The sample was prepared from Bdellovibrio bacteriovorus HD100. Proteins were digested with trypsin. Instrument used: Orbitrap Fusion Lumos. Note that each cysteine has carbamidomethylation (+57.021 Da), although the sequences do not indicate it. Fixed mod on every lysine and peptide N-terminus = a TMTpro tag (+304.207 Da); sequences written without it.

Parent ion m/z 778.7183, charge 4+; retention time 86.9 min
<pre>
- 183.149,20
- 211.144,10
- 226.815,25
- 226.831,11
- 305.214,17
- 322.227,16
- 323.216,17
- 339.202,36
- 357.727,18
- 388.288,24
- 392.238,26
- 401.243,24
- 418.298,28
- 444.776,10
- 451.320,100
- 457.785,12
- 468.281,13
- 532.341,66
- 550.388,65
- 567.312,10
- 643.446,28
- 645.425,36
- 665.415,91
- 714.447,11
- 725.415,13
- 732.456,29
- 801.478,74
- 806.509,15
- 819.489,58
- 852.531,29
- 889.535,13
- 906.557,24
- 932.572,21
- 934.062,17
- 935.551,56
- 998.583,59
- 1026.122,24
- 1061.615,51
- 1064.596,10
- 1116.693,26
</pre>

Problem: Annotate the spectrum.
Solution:
183.149: internal PL-CO
211.144: internal PL
305.214: whole tag
339.202: internal PIQ
418.298: b(1)
444.776: y(5)-H2O²⁺
451.320: y(1)
532.341: b(2)
550.388: y(2)
567.312: internal PIQID
643.446: internal PLK
645.425: b(3)
665.415: y(3)
714.447: b(4)-H2O
725.415: internal KYE
732.456: b(4)
801.478: b(5)-H2O
806.509: internal PLKY
819.489: b(5)
852.531: b(10)²⁺
889.535: y(5)-NH3
906.557: y(5)
932.572: b(6)
934.062: b(11)²⁺
935.551: internal PLKYE
998.583: b(12)²⁺
1026.122: y(12)²⁺
1061.615: b(7)
1116.693: y(7)

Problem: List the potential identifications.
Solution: INISSIEPLKYEPIQIDVK
Est. probability: 0.99

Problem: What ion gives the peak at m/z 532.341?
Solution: m/z 532.341 corresponds to b(2), i.e. the first 2 residues (IN), charge 1+.